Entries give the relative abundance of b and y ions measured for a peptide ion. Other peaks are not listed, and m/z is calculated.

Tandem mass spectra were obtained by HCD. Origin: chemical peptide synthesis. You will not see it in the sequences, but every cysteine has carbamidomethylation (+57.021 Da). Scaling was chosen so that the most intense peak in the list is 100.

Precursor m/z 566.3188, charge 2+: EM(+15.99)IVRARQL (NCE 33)
132.102; 20 [y1]
260.160; 18 [y2]
277.085; 53 [b2]
371.738; 18 [y6^2]
390.169; 14 [b3]
416.262; 33 [y3]
428.280; 43 [y7^2]
436.742; 84 [b7^2]
487.299; 100 [y4]
500.771; 78 [b8^2]
501.797; 65 [y8^2]
645.339; 14 [b5]

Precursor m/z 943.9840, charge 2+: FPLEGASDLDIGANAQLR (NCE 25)
175.119; 22 [y1]
358.213; 22 [b3]
487.255; 22 [b4]
544.277; 11 [b5]
615.314; 11 [b6]
729.400; 89 [y7]
817.373; 44 [b8]
842.484; 56 [y8]
870.450; 89 [y17^2]
930.457; 22 [b9]
957.511; 78 [y9]
1045.484; 56 [b10]
1070.595; 44 [y10]
1158.568; 22 [b11]
1185.622; 33 [y11]
1272.654; 78 [y12]
1400.713; 100 [y14]
1529.755; 44 [y15]
1642.839; 22 [y16]

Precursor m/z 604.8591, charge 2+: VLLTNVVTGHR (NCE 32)
175.119; 18 [y1]
213.160; 94 [b2]
312.178; 5 [y2]
326.244; 14 [b3]
334.696; 1 [y6^2]
369.199; 18 [y3]
391.717; 6 [y7^2]
427.292; 5 [b4]
442.241; 18 [y8^2]
470.247; 44 [y4]
498.783; 25 [y9^2]
541.334; 6 [b5]
555.325; 10 [y10^2]
569.315; 88 [y5]
640.403; 5 [b6]
668.384; 33 [y6]
782.427; 62 [y7]
883.474; 100 [y8]
996.559; 75 [y9]
1109.643; 4 [y10]

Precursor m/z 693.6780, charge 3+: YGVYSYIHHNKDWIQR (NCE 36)
175.119; 33 [y1]
221.092; 99 [b2]
303.178; 11 [y2]
320.160; 29 [b3]
416.262; 5 [y3]
548.786; 35 [y8^2]
602.341; 92 [y4]
617.315; 71 [y9^2]
673.857; 15 [y10^2]
717.368; 30 [y5]
755.389; 25 [y11^2]
798.905; 53 [y12^2]
845.463; 28 [y6]
880.437; 57 [y13^2]
929.971; 9 [y14^2]
958.482; 31 [y15^2]
959.506; 90 [y7]
1096.565; 100 [y8]
1233.624; 52 [y9]
1346.708; 5 [y10]

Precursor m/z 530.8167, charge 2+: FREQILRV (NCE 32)
118.086; 24 [y1]
274.187; 12 [y2]
281.143; 6 [b4^2]
304.177; 15 [b2]
387.271; 17 [y3]
433.219; 16 [b3]
457.283; 8 [y7^2]
472.277; 56 [b7^2]
500.355; 19 [y4]
561.278; 44 [b4]
628.414; 31 [y5]
674.362; 65 [b5]
757.457; 100 [y6]
787.446; 55 [b6]

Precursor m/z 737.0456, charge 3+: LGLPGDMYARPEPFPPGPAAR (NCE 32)
171.113; 8 [b2]
175.119; 5 [y1]
284.197; 4 [b3]
284.664; 6 [y6^2]
333.190; 34 [y7^2]
414.246; 2 [y4]
471.267; 4 [y5]
568.320; 26 [y6]
646.349; 3 [y12^2]
665.373; 26 [y7]
681.867; 8 [y13^2]
763.399; 13 [y14^2]
812.441; 2 [y8]
828.919; 28 [y15^2]
886.433; 13 [y16^2]
909.494; 8 [y9]
914.944; 37 [y17^2]
963.470; 100 [y18^2]
1048.523; 7 [y20^2]
1135.589; 7 [y11]

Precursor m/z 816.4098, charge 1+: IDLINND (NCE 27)
229.118; 21 [b2]
248.088; 8 [y2]
342.202; 100 [b3]
362.131; 33 [y3]
455.286; 15 [b4]
475.215; 8 [y4]
569.329; 7 [b5]

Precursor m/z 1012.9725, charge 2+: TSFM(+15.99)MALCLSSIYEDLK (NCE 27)
147.113; 5 [y1]
260.197; 14 [y2]
336.155; 18 [b3]
375.224; 14 [y3]
483.191; 19 [b4]
504.266; 17 [y4]
614.231; 7 [b5]
685.268; 20 [b6]
798.352; 16 [b7]
845.398; 3 [y14^2]
867.446; 29 [y7]
954.478; 52 [y8]
1067.562; 45 [y9]
1227.593; 100 [y10]
1340.677; 65 [y11]
1411.714; 45 [y12]
1542.754; 16 [y13]
1689.790; 3 [y14]

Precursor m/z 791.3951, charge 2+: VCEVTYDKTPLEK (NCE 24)
147.113; 18 [y1]
260.106; 57 [b2]
276.155; 16 [y2]
389.149; 91 [b3]
486.292; 53 [y4]
488.217; 46 [b4]
547.790; 7 [y9^2]
587.340; 17 [y5]
589.265; 8 [b5]
597.324; 14 [y10^2]
661.846; 29 [y11^2]
715.435; 35 [y6]
741.861; 76 [y12^2]
752.328; 7 [b6]
830.462; 26 [y7]
867.355; 15 [b7]
993.525; 38 [y8]
1094.573; 100 [y9]
1096.498; 36 [b9]
1193.641; 32 [y10]
1306.635; 18 [b11]
1322.684; 44 [y11]
1435.677; 18 [b12]

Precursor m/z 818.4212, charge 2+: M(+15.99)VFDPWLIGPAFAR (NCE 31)
175.119; 6 [y1]
246.156; 4 [y2]
247.111; 28 [b2]
393.224; 3 [y3]
394.180; 19 [b3]
509.206; 18 [b4]
561.314; 14 [y5]
564.322; 6 [y10^2]
606.259; 1 [b5]
618.336; 72 [y6]
731.420; 49 [y7]
792.339; 2 [b6]
844.504; 29 [y8]
905.423; 6 [b7]
1018.507; 5 [b8]
1030.583; 10 [y9]
1075.528; 1 [b9]
1127.636; 100 [y10]
1242.663; 23 [y11]
1389.731; 21 [y12]

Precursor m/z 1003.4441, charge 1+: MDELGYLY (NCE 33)
182.081; 6 [y1]
247.075; 60 [b2]
295.165; 28 [y2]
376.117; 100 [b3]
458.229; 3 [y3]
489.201; 17 [b4]
546.223; 27 [b5]
709.286; 13 [b6]
822.370; 2 [b7]

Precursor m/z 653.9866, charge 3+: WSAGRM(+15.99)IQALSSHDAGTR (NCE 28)
328.659; 33 [y6^2]
372.175; 17 [y7^2]
404.225; 33 [y4]
415.691; 33 [y8^2]
472.233; 17 [y9^2]
509.250; 33 [b9^2]
519.252; 33 [y5]
656.311; 33 [y6]
743.343; 33 [y7]
778.867; 17 [b14^2]
808.402; 17 [y15^2]
830.375; 100 [y8]
843.921; 50 [y16^2]
887.437; 50 [y17^2]
943.459; 17 [y9]
1014.496; 17 [y10]